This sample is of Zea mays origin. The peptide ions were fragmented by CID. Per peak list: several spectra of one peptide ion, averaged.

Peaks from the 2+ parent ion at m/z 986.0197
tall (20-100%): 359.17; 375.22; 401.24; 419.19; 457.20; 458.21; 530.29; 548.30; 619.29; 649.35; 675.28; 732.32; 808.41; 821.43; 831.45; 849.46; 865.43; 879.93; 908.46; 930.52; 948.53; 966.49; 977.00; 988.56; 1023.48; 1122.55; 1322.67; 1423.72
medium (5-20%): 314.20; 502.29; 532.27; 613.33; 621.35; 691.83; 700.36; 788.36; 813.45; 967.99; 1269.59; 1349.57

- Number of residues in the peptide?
  It has 18 residues.

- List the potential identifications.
  IVTSFTSLVDSADFLEVK, secure, 99%

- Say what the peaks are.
  314.20 → b3
375.22 → y3
401.24 → b4
530.29 → b5-H2O
548.30 → b5
621.35 → a6
649.35 → b6
821.43 → y7
831.45 → b8-H2O
849.46 → b8
879.93 → y16++
908.46 → y8
930.52 → b9-H2O
948.53 → b9
977.00 → precursor-H2O++
1023.48 → y9
1122.55 → y10
1322.67 → y12
1423.72 → y13

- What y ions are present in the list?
  y3, y7, y8, y9, y10, y12, y13 and y16.

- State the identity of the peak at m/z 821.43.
  The peak at m/z 821.43 comes from y7, that is, the last 7 residues (ADFLEVK), charge 1+.